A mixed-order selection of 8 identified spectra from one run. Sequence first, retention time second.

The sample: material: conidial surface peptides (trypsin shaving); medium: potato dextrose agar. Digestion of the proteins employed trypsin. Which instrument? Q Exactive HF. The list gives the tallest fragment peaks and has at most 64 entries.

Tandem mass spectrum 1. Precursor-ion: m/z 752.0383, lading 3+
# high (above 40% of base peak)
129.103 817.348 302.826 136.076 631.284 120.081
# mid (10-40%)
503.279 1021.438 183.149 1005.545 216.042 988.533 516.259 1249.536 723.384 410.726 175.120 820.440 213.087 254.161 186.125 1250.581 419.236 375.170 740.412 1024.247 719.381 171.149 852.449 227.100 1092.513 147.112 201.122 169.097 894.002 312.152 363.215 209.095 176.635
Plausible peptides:
#1 PRFDDADFGVEPAPPGARSPR, 99%
Annotated peaks: 175.12 (y1 +R) | 740.41 (y7) | 419.24 (y8^2+ +P) | 1005.55 (y10 +PA) | 503.28 (y10^2+) | 719.38 (y14^2+) | 254.16 (b2 +PR) | 201.12 (b3^2+ +F) | 516.26 (b4 +D) | 631.28 (b5 +D) | 817.35 (b7 +AD) | 1021.44 (b9 +FG) | 1249.54 (b11 +VE) | 723.38 (y7-NH3) | 820.44 (y8-NH3) | 410.73 (y8-NH3^2+) | 988.53 (y10-NH3) | 169.10 (int PA) | 227.10 (int EP) | 120.08 (imm. F)
tR = 47.1 min

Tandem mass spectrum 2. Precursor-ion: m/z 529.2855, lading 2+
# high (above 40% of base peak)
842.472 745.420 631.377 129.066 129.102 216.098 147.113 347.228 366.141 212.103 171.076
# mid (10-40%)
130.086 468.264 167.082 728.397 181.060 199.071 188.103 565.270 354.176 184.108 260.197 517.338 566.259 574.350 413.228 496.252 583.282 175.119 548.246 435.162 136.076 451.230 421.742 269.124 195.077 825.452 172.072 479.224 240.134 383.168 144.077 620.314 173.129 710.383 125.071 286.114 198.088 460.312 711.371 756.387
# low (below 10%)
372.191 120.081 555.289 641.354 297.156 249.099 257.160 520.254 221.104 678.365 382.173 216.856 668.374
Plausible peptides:
#1 TNPNGGGISIK, 99%
Annotated peaks: 147.11 (y1 +K) | 260.20 (y2 +I) | 347.23 (y3 +S) | 460.31 (y4 +I) | 517.34 (y5 +G) | 574.35 (y6 +G) | 631.38 (y7 +G) | 745.42 (y8 +N) | 842.47 (y9 +P) | 421.74 (y9^2+) | 216.10 (b2 +TN) | 129.10 (y1-H2O) | 130.09 (y1-NH3) | 728.40 (y8-NH3) | 825.45 (y9-NH3) | 413.23 (y9-NH3^2+) | 198.09 (b2-H2O) | 199.07 (b2-NH3) | 188.10 (a2) | 144.08 (int NG-CO) | 172.07 (int NG) | 184.11 (int NP-CO) | 212.10 (int NP) | 269.12 (int PNG) | 286.11 (int NGGG) | 383.17 (int NPNG) | 496.25 (int PNGGGI)
tR = 31.4 min

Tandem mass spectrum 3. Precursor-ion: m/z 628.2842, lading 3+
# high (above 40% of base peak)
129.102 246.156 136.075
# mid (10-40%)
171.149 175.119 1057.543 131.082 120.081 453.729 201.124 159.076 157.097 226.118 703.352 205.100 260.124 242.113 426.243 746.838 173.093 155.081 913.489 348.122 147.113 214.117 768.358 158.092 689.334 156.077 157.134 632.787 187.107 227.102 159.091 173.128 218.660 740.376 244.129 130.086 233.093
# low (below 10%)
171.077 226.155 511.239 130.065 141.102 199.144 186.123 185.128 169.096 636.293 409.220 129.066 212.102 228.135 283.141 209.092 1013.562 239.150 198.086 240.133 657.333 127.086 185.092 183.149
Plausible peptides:
#1 SATMDLAGDDGGRGFGEAR, 99%
Annotated peaks: 175.12 (y1 +R) | 246.16 (y2 +A) | 453.73 (y9^2+) | 511.24 (y10^2+ +D) | 632.79 (y13^2+ +AGD) | 689.33 (y14^2+ +L) | 746.84 (y15^2+ +D) | 159.08 (b2 +SA) | 260.12 (b3 +T) | 158.09 (y1-NH3) | 242.11 (b3-H2O) | 131.08 (a2) | 348.12 (int TMD) | 120.08 (imm. F)
tR = 43.7 min

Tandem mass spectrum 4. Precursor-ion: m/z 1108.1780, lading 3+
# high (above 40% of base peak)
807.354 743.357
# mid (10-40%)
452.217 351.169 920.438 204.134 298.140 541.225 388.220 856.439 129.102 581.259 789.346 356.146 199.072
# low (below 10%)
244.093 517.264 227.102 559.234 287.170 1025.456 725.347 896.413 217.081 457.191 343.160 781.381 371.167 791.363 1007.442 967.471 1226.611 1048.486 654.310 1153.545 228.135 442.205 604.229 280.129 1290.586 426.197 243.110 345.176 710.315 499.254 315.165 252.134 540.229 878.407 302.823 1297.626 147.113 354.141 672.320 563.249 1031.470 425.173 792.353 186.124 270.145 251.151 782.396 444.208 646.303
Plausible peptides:
#1 ESVQDLHSEKKM[Oxidation]FEEQANQQIPEETM[Oxidation]GK, 99%
Annotated peaks: 147.11 (y1 +K) | 204.13 (y2 +G) | 351.17 (y3 +M[Oxidation]) | 452.22 (y4 +T) | 581.26 (y5 +E) | 807.35 (y7 +PE) | 920.44 (y8 +I) | 217.08 (b2 +ES) | 444.21 (b4 +VQ) | 559.23 (b5 +D) | 672.32 (b6 +L) | 896.41 (b8 +HS) | 1025.46 (b9 +E) | 1153.55 (b10 +K) | 129.10 (y1-H2O) | 186.12 (y2-H2O) | 287.17 (y3-CH4SO) | 388.22 (y4-CH4SO) | 517.26 (y5-CH4SO) | 563.25 (y5-H2O) | 646.30 (y6-CH4SO) | 743.36 (y7-CH4SO) | 789.35 (y7-H2O) | 856.44 (y8-CH4SO) | 1031.47 (y9-NH3) | 199.07 (b2-H2O) | 298.14 (b3-H2O) | 426.20 (b4-H2O) | 541.23 (b5-H2O) | 654.31 (b6-H2O) | 791.36 (b7-H2O) | 792.35 (b7-NH3) | 878.41 (b8-H2O) | 1007.44 (b9-H2O) | 227.10 (int PE) | 228.14 (int VQ) | 243.11 (int NQ) | 244.09 (int QD) | 251.15 (int LH) | 315.17 (int SVQ) | 343.16 (int VQD) | 345.18 (int SEK) | 354.14 (int HSE) | 356.15 (int PEE) | 371.17 (int NQQ) | 442.21 (int QANQ) | 457.19 (int PEET) | 604.23 (int PEETM[Oxidation])
tR = 41.2 min

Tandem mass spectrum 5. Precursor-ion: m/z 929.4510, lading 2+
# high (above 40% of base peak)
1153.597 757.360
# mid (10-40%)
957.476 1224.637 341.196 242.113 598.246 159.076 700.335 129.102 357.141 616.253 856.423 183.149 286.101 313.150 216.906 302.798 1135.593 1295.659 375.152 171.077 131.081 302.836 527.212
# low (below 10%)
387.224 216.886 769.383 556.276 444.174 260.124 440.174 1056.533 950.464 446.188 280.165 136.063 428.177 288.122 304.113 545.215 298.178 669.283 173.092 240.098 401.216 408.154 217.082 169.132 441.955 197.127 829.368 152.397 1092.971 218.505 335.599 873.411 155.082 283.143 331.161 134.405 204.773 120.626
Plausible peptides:
#1 SATDSTAAPVTVGGSSQHGK, 99%
Annotated peaks: 341.20 (y3 +HGK) | 556.28 (y5 +SQ) | 700.34 (y7 +GS) | 757.36 (y8 +G) | 856.42 (y9 +V) | 957.48 (y10 +T) | 1056.53 (y11 +V) | 1153.60 (y12 +P) | 1224.64 (y13 +A) | 1295.66 (y14 +A) | 159.08 (b2 +SA) | 260.12 (b3 +T) | 375.15 (b4 +D) | 129.10 (y1-H2O) | 1135.59 (y12-H2O) | 242.11 (b3-H2O) | 357.14 (b4-H2O) | 444.17 (b5-H2O) | 545.22 (b6-H2O) | 616.25 (b7-H2O) | 131.08 (a2) | 155.08 (int AT-H2O) | 169.13 (int PV-CO) | 173.09 (int AT) | 197.13 (int PV) | 217.08 (int TD) | 280.17 (int PVT-H2O) | 286.10 (int TDS-H2O) | 298.18 (int PVT) | 304.11 (int TDS) | 331.16 (int STAA)
tR = 25.6 min

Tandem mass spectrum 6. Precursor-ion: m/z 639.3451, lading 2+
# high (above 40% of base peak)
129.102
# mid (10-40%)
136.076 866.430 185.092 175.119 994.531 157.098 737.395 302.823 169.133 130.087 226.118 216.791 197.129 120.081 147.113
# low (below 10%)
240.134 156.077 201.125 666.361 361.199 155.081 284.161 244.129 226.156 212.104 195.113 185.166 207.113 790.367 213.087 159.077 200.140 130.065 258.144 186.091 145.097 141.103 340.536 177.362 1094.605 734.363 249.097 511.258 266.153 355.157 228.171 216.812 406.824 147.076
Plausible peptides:
#1 SPVKEASYLQR, 99%
Annotated peaks: 175.12 (y1 +R) | 666.36 (y5) | 737.40 (y6 +A) | 866.43 (y7 +E) | 994.53 (y8 +K) | 185.09 (b2 +SP) | 284.16 (b3 +V) | 266.15 (b3-H2O) | 157.10 (a2) | 136.08 (imm. Y)
tR = 34.8 min

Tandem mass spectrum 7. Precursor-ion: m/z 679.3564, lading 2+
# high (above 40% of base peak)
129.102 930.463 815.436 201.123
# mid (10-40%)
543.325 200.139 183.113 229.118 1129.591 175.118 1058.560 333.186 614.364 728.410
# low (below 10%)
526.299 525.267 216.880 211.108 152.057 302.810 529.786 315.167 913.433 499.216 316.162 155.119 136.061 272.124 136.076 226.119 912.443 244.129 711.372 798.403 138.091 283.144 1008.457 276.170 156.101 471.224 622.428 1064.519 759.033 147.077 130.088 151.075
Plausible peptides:
#1 EVAKDSNAPIGTR, 99%
Annotated peaks: 175.12 (y1 +R) | 276.17 (y2 +T) | 333.19 (y3 +G) | 543.33 (y5 +PI) | 614.36 (y6 +A) | 728.41 (y7 +N) | 815.44 (y8 +S) | 930.46 (y9 +D) | 1058.56 (y10 +K) | 529.79 (y10^2+) | 1129.59 (y11 +A) | 229.12 (b2 +EV) | 912.44 (b9) | 316.16 (y3-NH3) | 526.30 (y5-NH3) | 711.37 (y7-NH3) | 798.40 (y8-NH3) | 913.43 (y9-NH3) | 211.11 (b2-H2O) | 525.27 (b5-H2O) | 1064.52 (b11-H2O) | 201.12 (a2) | 200.14 (int AK) | 244.13 (int KD) | 315.17 (int AKD)
tR = 24.1 min

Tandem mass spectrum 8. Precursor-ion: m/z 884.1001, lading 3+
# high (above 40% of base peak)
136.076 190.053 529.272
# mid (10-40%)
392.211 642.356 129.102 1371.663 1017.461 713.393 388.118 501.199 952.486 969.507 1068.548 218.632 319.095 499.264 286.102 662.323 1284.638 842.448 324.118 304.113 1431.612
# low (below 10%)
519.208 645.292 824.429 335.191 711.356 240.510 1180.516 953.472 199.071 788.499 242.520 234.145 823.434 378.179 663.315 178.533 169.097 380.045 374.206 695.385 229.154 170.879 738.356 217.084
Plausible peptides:
#1 [Acetyl]-M[Oxidation]ESIKQGANYVSESVQQALHGTSK, 99%
Annotated peaks: 234.15 (y2 +SK) | 335.19 (y3 +T) | 392.21 (y4 +G) | 529.27 (y5 +H) | 642.36 (y6 +L) | 713.39 (y7 +A) | 969.51 (y9 +QQ) | 1284.64 (y12 +ESV) | 1371.66 (y13 +S) | 190.05 (b1 +[Acetyl]-M[Oxidation]) | 319.10 (b2 +E) | 519.21 (b4 +SI) | 1017.46 (b9) | 1180.52 (b10 +Y) | 129.10 (y1-H2O) | 374.21 (y4-H2O) | 695.39 (y7-H2O) | 823.43 (y8-H2O) | 824.43 (y8-NH3) | 952.49 (y9-NH3) | 388.12 (b3-H2O) | 501.20 (b4-H2O) | 286.10 (int SES-H2O) | 304.11 (int SES) | 136.08 (imm. Y)
tR = 56.8 min